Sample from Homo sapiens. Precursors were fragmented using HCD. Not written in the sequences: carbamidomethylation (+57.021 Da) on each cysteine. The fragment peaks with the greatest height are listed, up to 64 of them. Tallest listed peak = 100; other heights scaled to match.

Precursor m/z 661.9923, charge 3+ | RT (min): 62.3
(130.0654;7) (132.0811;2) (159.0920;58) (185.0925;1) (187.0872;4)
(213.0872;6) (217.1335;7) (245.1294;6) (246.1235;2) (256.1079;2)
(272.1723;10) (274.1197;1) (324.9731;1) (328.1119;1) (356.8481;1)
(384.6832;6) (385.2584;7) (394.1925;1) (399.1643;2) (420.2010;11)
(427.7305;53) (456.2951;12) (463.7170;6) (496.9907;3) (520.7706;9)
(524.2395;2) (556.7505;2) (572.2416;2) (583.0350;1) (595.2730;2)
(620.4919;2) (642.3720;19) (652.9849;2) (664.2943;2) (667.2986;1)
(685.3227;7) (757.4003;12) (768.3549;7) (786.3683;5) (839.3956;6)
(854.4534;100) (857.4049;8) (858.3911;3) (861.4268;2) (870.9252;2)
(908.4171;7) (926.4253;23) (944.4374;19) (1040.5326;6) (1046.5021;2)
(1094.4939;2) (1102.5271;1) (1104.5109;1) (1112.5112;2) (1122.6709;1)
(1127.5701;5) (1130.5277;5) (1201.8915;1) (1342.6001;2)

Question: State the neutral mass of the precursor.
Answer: Neutral mass = 3 × (m/z − 1.00728) = 1982.955 Da.

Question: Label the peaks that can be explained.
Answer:
* 272.1723 = y2 +PR
* 385.2584 = y3 +L
* 456.2951 = y4 +A
* 642.3720 = y5 +W
* 757.4003 = y6 +D
* 854.4534 = y7 +P
* 427.7305 = y7(2+)
* 1040.5326 = y8 +W
* 520.7706 = y8(2+)
* 1127.5701 = y9 +S
* 245.1294 = b2 +PF
* 572.2416 = b5 +PDD
* 685.3227 = b6 +L
* 786.3683 = b7 +T
* 857.4049 = b8 +A
* 944.4374 = b9 +S
* 1130.5277 = b10 +W
* 1342.6001 = b12 +PD
* 861.4268 = y15-18(2+)
* 768.3549 = b7-18
* 839.3956 = b8-18
* 926.4253 = b9-18
* 1112.5112 = b10-18
* 217.1335 = a2
* 1102.5271 = a10
* 185.0925 = internal-PD-28
* 213.0872 = internal-PD
* 246.1235 = internal-SW-28
* 256.1079 = internal-SW-18
* 274.1197 = internal-SW
* 328.1119 = internal-PDD
* 399.1643 = internal-WPD
* 159.0920 = W immonium

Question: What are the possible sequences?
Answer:
1. PFPDDLTASWPDWALPR - 0.99

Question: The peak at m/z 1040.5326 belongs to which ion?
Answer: Assignment for m/z 1040.5326: y8, i.e. the last 8 residues (WPDWALPR), charge 1+.